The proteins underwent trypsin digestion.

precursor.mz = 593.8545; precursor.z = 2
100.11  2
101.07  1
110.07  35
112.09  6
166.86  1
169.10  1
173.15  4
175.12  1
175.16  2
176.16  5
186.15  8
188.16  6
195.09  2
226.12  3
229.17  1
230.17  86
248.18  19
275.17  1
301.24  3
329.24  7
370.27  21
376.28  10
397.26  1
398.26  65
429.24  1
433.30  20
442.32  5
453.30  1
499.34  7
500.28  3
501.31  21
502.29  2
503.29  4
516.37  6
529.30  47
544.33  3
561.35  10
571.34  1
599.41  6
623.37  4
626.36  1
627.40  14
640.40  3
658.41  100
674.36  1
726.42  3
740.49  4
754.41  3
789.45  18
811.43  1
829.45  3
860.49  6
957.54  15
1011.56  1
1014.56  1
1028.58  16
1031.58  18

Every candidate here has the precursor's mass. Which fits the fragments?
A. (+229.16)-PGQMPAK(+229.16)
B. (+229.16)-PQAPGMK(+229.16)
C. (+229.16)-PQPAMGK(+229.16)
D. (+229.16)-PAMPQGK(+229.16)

Chosen: D ((+229.16)-PAMPQGK(+229.16)). Count of matched b and y ions: 3 for A, 4 for B, 6 for C and 11 for D.

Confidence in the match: 0.99
Matched peaks: 101.07 Q immonium | 226.12 int(PQ) | 230.17 whole tag | 370.27 a2 | 376.28 y1 | 398.26 b2 | 433.30 y2 | 501.31 a3 | 529.30 b3 | 544.33 y3-NH3 | 561.35 y3 | 626.36 b4 | 640.40 y4-H2O | 658.41 y4 | 726.42 a5 | 754.41 b5 | 789.45 y5 | 811.43 b6 | 860.49 y6